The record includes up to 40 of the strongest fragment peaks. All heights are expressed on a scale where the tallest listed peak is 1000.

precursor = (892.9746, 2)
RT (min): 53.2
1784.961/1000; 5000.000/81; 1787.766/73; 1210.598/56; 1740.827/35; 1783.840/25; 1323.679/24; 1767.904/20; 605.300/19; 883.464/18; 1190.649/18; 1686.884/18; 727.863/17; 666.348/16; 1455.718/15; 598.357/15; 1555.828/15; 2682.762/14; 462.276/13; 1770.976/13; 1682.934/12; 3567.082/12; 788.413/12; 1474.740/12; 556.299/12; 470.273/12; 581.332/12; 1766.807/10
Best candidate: RVVDIGC[Carbamidomethyl]GAGPGAIMLAK (confidence 0.60) or other (confidence 0.40)
Fragment ions:
| m/z | ion |
|---|---|
| 462.276 | y4 |
| 470.273 | b4 |
| 727.863 | b15²⁺ |
| 1210.598 | b13 |
| 1323.679 | b14 |

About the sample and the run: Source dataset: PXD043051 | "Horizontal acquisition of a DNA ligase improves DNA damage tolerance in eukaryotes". Sample source (organism): Adineta vaga. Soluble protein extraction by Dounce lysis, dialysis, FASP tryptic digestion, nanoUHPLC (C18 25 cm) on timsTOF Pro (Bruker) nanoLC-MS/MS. Experimental condition: material: whole animal soluble protein extract. Digested with trypsin. The spectra were recorded on timsTOF Pro.